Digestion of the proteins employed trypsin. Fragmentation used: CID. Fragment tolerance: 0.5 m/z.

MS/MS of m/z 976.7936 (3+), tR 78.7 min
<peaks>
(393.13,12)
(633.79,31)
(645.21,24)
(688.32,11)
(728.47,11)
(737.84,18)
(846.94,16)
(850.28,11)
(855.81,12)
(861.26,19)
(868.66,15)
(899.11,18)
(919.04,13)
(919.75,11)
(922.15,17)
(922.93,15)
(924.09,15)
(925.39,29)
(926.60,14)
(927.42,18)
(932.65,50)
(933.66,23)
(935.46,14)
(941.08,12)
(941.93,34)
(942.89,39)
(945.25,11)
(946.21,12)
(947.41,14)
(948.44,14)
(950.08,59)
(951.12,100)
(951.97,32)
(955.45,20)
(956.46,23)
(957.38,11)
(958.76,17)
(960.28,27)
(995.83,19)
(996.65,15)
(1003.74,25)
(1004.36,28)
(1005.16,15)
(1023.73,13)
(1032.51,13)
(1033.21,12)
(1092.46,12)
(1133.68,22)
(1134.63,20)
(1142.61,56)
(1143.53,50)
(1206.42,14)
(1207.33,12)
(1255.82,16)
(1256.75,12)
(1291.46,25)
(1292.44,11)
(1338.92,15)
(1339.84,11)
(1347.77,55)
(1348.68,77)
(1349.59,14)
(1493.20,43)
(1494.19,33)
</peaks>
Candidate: GYSFGHPSSVAGEVVFNTGLGGYPEALTD
ID confidence: 45%
Other possibilities: GYSFGHPSSVAGEVVFNTGLGGYPEAITD (45%)
Observed mass: 2927.359 Da
Ion assignments, assuming the first:
- 645.21: y6
- 1092.46: y11
- 688.32: b14++
- 737.84: b15++
- 868.66: b17++
- 919.04: b18++
- 947.41: b19++
- 1004.36: b20++
- 1032.51: b21++
- 1142.61: b23++
- 1255.82: b25++
- 1291.46: b26++
- 1347.77: b27++
- 1023.73: b21-H2O++
- 1133.68: b23-H2O++